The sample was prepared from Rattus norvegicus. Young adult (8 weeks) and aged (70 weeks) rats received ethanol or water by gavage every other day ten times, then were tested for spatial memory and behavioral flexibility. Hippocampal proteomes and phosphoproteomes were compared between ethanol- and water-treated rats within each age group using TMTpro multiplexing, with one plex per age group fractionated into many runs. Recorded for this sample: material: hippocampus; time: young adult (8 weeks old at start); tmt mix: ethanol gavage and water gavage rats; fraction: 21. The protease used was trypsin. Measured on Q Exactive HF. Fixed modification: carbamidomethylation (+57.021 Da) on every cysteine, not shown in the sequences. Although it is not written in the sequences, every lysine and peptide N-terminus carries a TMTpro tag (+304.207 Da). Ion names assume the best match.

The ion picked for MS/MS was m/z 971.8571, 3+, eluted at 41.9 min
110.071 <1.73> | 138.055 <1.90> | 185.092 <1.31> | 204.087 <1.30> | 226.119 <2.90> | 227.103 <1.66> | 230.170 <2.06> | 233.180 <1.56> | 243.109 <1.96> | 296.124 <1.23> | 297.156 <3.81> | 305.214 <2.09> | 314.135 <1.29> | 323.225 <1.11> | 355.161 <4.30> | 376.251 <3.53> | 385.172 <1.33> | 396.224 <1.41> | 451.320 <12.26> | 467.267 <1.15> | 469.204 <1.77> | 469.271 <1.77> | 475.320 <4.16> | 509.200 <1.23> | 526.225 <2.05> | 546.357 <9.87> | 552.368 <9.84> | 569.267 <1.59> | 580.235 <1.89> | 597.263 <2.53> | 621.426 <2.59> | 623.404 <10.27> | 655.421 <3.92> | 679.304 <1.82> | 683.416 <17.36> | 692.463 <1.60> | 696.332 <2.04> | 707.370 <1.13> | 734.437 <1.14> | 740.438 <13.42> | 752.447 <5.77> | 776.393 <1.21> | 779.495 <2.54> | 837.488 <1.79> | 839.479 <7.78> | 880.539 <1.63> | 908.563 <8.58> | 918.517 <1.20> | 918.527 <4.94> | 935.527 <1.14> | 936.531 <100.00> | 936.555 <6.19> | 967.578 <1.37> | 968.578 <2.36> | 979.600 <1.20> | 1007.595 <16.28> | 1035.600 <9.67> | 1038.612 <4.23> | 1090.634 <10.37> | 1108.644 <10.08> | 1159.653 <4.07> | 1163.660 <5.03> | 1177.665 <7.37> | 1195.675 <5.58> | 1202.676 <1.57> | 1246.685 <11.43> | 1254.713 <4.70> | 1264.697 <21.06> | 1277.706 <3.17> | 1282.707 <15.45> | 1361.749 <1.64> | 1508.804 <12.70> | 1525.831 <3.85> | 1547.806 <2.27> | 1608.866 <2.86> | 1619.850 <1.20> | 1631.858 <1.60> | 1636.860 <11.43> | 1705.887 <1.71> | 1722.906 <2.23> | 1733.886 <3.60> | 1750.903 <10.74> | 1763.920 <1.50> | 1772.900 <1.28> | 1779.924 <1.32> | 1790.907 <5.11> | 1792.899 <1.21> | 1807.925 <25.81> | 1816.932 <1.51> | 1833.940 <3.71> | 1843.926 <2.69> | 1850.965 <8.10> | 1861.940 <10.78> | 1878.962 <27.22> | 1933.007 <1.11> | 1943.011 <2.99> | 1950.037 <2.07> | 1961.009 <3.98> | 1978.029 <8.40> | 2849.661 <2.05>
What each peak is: {"936.531": "y(6)", "1878.962": "b(17)", "1807.925": "b(16)", "1264.697": "b(11)-H2O", "683.416": "b(4)", "1007.595": "b(8)", "1282.707": "b(11)", "740.438": "b(5)", "1508.804": "b(13)", "451.320": "y(1)", "1636.860": "b(14)", "1861.940": "b(17)-NH3", "1750.903": "b(15)", "1090.634": "b(9)-H2O", "623.404": "y(3)", "1108.644": "b(9)", "546.357": "b(3)", "552.368": "y(2)", "1035.600": "y(7)", "908.563": "a(7)", "1978.029": "b(18)", "1850.965": "a(17)", "839.479": "y(5)", "1177.665": "b(10)-H2O", "936.555": "b(7)", "752.447": "y(4)", "1195.675": "b(10)", "1790.907": "b(16)-NH3", "1163.660": "y(9)", "1254.713": "a(11)", "355.161": "int PEQ", "475.320": "b(2)", "1961.009": "b(18)-NH3", "655.421": "a(4)", "1733.886": "b(15)-NH3", "376.251": "b(1)", "1277.706": "y(10)", "1608.866": "a(14)", "597.263": "int PEQNGA", "1722.906": "a(15)", "305.214": "cleaved tag", "1950.037": "a(18)", "526.225": "int PEQNG", "243.109": "int QN", "837.488": "b(6)", "469.204": "int PEQN", "110.071": "Imm-H", "227.103": "int PE", "1361.749": "b(12)-H2O", "1631.858": "y(13)", "385.172": "int PSEA", "1779.924": "a(16)", "185.092": "int SP", "314.135": "int SPE", "296.124": "int SPE-H2O", "979.600": "a(8)", "918.517": "y(6)-H2O", "734.437": "y(4)-H2O"}
Possible peptides:
1) AVAHGPVATSSPEQNGAVPSEATK [confident]
Chemical formula: C113[13C]14H207N31[15N]4O42 | Error: +0.2 ppm | Cleavages seen: 22 of 23 | Protein match: Sodium- and chloride-dependent glycine transporter 1 (Slc6a9, P28572) | Residues whose order the peaks leave open: P12-E13